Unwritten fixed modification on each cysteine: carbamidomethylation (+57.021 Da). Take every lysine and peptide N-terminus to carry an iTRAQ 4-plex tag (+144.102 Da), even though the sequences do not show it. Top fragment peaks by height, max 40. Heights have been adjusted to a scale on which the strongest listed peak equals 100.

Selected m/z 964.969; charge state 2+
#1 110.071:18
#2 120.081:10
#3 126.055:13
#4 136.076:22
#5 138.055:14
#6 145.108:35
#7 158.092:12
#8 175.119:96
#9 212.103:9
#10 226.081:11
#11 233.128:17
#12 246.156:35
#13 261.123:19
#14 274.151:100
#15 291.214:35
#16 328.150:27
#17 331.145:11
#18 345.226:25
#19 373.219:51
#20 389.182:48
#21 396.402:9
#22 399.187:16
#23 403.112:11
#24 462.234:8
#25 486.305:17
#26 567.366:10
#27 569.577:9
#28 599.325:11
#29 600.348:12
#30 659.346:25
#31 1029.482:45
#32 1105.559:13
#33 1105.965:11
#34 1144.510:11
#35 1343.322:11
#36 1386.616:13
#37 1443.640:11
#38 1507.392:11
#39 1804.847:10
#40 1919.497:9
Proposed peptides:
1. EVLGGANDGCLYVFDR [99%]
Elemental formula: C81[13C]3H129N22[15N]O27S; Theoretical neutral mass: 1927.9220 Da; Protein's organism: Mus musculus; Measured neutral mass: 1927.923 Da
Marked peaks:
immonium F	120.081
immonium Y	136.076
cleaved tag	145.108
y1-NH3	158.092
y1	175.119
a1	246.156
b1	274.151
GCL internal	331.145
a2	345.226
b2	373.219
b3	486.305
b5	600.348
y8	1029.482
y9	1144.510
y12	1386.616
y13	1443.640

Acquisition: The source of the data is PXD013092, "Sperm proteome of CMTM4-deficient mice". Organism: Mus musculus. Experimental condition: material: sperm; itraq mix: Cmtm4 knockout and wild type. Digestion enzyme: trypsin. Instrument of acquisition: Q Exactive.